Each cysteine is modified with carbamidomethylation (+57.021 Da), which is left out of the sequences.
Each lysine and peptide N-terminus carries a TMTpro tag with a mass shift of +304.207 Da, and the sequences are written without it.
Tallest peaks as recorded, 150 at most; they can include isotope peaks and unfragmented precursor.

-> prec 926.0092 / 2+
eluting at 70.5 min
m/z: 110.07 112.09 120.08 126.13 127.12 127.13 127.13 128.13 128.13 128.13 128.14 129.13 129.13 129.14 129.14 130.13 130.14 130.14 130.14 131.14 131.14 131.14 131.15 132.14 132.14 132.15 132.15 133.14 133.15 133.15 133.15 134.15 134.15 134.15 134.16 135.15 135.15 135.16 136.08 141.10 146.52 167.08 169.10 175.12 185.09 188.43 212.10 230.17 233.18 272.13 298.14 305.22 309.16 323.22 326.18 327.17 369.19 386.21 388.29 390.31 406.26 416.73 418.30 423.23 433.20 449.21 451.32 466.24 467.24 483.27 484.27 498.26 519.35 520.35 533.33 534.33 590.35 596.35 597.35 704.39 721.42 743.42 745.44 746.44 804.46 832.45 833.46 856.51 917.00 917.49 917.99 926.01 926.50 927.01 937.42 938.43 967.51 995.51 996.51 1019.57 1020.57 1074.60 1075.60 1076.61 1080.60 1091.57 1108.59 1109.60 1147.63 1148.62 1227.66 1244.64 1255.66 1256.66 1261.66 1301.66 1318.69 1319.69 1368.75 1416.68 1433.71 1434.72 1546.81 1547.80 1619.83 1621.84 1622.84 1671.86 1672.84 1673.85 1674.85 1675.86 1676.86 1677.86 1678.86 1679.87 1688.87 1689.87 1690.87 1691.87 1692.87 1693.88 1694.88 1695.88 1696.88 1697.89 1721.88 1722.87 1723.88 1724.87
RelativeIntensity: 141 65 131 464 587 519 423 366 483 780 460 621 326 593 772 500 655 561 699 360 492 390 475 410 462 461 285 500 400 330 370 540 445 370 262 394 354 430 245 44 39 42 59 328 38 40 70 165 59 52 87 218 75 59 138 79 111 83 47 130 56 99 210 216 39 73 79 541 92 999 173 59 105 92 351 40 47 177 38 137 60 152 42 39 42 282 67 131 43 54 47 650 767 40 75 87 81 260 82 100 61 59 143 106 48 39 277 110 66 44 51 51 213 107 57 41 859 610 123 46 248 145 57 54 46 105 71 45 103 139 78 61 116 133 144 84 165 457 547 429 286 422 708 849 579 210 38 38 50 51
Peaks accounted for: 175.12 = y(1); 386.21 = y(3); 483.27 = y(4); 596.35 = y(5); 743.42 = y(6); 856.51 = y(7); 1019.57 = y(8); 1147.63 = y(9); 1261.66 = y(10); 1318.69 = y(11); 1433.71 = y(12); 418.30 = b(1); 533.33 = b(2); 590.35 = b(3); 704.39 = b(4); 832.45 = b(5); 995.51 = b(6); 1108.59 = b(7); 1255.66 = b(8); 1368.75 = b(9); 272.13 = y(2)-NH3; 369.19 = y(3)-NH3; 466.24 = y(4)-NH3; 1244.64 = y(10)-NH3; 1301.66 = y(11)-NH3; 1416.68 = y(12)-NH3; 1091.57 = b(7)-NH3; 390.31 = a(1); 804.46 = a(5); 967.51 = a(6); 1080.60 = a(7); 917.00 = precursor-H2O²⁺; 917.49 = precursor-NH3²⁺; 926.01 = precursor²⁺; 212.10 = internal-PN; 309.16 = internal-PPN; 112.09 = immonium R-NH3; 120.08 = immonium F; 136.08 = immonium Y; 305.22 = tag ion; 126.13 = tag reporter; 127.12 = tag reporter; 127.13 = tag reporter; 127.13 = tag reporter; 128.13 = tag reporter; 128.13 = tag reporter; 128.13 = tag reporter; 128.14 = tag reporter; 129.13 = tag reporter; 129.13 = tag reporter; 129.14 = tag reporter; 129.14 = tag reporter; 130.13 = tag reporter; 130.14 = tag reporter; 130.14 = tag reporter; 130.14 = tag reporter; 131.14 = tag reporter; 131.14 = tag reporter; 131.14 = tag reporter; 131.15 = tag reporter; 132.14 = tag reporter; 132.14 = tag reporter; 132.15 = tag reporter; 132.15 = tag reporter; 133.14 = tag reporter; 133.15 = tag reporter; 133.15 = tag reporter; 133.15 = tag reporter; 134.15 = tag reporter; 134.15 = tag reporter; 134.15 = tag reporter; 134.16 = tag reporter; 135.15 = tag reporter; 135.15 = tag reporter; 135.16 = tag reporter; 467.24 = y(4)-NH3 M+1; 484.27 = y(4) M+1; 534.33 = b(2) M+1; 597.35 = y(5) M+1; 833.46 = b(5) M+1; 917.99 = precursor-NH3²⁺ M+1; 926.50 = precursor²⁺ M+1; 927.01 = precursor²⁺ M+2; 996.51 = b(6) M+1; 1020.57 = y(8) M+1; 1109.60 = b(7) M+1; 1256.66 = b(8) M+1; 1319.69 = y(11) M+1; 1434.72 = y(12) M+1
Likeliest peptide: LDGNQYLFLPPNR
Est. probability: 0.99
Modifications: only the fixed ones
Elemental formula: C79[13C]7H132N20[15N]2O23
Monoisotopic mass: 1850.0011 Da
Precursor error: +1.5 ppm
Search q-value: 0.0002
Species: Homo sapiens
Residues the ladder does not order: P11-N12

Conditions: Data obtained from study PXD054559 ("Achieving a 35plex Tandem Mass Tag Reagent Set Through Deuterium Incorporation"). Species: Homo sapiens. The sample: material: cells. Protein digestion was performed with trypsin. Ions fragmented via HCD.